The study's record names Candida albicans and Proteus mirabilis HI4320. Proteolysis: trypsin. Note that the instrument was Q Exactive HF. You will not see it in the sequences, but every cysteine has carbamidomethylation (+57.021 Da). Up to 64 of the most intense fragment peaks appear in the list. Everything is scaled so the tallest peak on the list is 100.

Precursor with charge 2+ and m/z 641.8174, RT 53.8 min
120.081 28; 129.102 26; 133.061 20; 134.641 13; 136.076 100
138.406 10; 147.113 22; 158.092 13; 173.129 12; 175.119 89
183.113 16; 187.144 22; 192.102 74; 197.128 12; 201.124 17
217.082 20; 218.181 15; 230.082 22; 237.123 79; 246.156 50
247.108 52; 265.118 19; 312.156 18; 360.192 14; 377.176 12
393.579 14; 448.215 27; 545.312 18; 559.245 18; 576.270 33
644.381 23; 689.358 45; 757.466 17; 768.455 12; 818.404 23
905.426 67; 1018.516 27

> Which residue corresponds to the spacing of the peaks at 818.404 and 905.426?
That is a gap of 87.022, so it matches serine (S) (residue mass 87.032).

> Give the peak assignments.
  175.119 y(1)
  377.176 y(3)
  448.215 y(4)
  576.270 y(5)
  689.358 y(6)
  818.404 y(7)
  905.426 y(8)
  1018.516 y(9)
  265.118 b(2)
  158.092 y(1)-NH3
  559.245 y(5)-NH3
  247.108 b(2)-H2O
  360.192 b(3)-H2O
  237.123 a(2)
  173.129 int. LS-CO
  183.113 int. LS-H2O
  201.124 int. LS
  217.082 int. SE
  136.076 immonium Y

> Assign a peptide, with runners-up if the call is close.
{"YTLSELQASDR": 0.99}

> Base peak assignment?
m/z 136.076 = immonium Y; the immonium ion of tyrosine.